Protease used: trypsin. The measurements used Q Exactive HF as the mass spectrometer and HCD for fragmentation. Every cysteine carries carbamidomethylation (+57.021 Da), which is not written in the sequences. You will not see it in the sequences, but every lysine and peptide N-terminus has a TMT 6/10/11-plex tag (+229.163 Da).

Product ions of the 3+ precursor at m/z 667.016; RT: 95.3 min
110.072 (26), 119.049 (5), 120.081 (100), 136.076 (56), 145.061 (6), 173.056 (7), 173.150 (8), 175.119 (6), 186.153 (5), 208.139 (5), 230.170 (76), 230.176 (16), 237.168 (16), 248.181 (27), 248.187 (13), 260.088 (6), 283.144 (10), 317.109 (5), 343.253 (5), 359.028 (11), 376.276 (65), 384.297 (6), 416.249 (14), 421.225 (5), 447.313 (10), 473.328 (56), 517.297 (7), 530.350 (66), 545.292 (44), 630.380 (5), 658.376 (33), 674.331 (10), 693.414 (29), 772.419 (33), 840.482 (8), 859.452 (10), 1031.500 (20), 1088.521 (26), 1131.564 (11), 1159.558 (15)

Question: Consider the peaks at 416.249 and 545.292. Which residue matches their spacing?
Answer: Spacing 129.043 -> glutamate (E), residue mass 129.043.

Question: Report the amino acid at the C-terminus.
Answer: Lysine, symbol K.

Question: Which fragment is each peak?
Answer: Imm-F at 120.08, intact tag at 230.17, y3 at 530.35, y1 at 376.28, Imm-Y at 136.08, y2 at 473.33, b2 at 545.29, b4 at 772.42, b3 at 658.38, y4 at 693.41, b8 at 1088.52, b7 at 1031.50, y2^2 at 237.17, b9 at 1159.56, b1 at 416.25, a9 at 1131.56, b5 at 859.45, y5 at 840.48, int. GD at 173.06, a2 at 517.30, int. SG at 145.06, int. SGD at 260.09, a3 at 630.38, int. SGDG at 317.11

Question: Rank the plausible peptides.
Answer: WELNSGDGAFYGPK (0.99)

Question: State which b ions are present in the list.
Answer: b1, b2, b3, b4, b5, b7, b8 and b9.

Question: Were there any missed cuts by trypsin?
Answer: Zero.